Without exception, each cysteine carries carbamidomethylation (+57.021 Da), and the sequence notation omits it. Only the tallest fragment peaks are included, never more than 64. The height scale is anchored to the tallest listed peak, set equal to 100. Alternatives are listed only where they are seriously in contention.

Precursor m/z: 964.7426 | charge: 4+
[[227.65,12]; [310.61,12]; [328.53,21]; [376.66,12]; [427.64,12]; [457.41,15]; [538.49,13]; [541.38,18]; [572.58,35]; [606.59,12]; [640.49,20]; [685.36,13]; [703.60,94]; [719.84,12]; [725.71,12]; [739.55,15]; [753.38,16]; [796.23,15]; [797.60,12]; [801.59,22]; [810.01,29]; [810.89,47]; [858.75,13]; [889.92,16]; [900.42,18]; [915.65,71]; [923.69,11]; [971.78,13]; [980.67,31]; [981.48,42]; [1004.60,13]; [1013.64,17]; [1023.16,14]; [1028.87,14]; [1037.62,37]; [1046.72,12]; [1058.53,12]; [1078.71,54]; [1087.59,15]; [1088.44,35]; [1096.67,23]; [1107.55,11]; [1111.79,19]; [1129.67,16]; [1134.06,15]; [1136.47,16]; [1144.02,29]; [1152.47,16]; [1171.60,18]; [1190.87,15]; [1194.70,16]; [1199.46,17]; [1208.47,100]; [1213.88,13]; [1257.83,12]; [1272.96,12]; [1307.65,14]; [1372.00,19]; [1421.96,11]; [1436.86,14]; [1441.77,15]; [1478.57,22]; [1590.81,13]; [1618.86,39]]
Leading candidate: SFNRTPKGWTSENIPIMITIQPTEVNVVPETEDL
Match probability: 0.90
Other contenders: n/a
Monoisotopic mass: 3854.9401 Da; Mass error: +0.3 ppm; Explained intensity: 30%; Backbone bonds with an ion: 8 of 33; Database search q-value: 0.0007; Protein: Myozenin-2 (MYOZ2, A0A6J0STT9); Residues: 234-267; Species: Pogona vitticeps; Order not fixed by the main ion series: S1-I14, I16-M17, I18-T19, I20-Q21, P22-T23, V25-N26, V27-L34
Annotation: 606.59 is y5 or b5, 703.60 is y6 or b6, 725.71 is b19^3, 810.01 is b14^2, 858.75 is b15^2, 971.78 is b17-H2O^2, 980.67 is b17^2, 1078.71 is b19-H2O^2 or b29-H2O^3, 1087.59 is b19^2, 1096.67 is y10-H2O, 1199.46 is b21-H2O^2, 1307.65 is b23^2, 1372.00 is b24^2, 1441.77 is y13, 1478.57 is b26^2, 1618.86 is b14

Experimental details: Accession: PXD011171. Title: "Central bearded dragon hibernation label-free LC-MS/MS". Material from Pogona vitticeps was analysed. The study profiles transcriptome and proteome changes across the hibernation season in a reptile, the central bearded dragon. Brain, heart and skeletal muscle were taken from three male animals per time point; proteomics compared late hibernation with 2 months post-arousal using label-free quantification. Peptides were generated by digestion with trypsin. Run on Orbitrap Fusion Lumos. Fragments were measured at unit resolution, so match them within 0.5 m/z.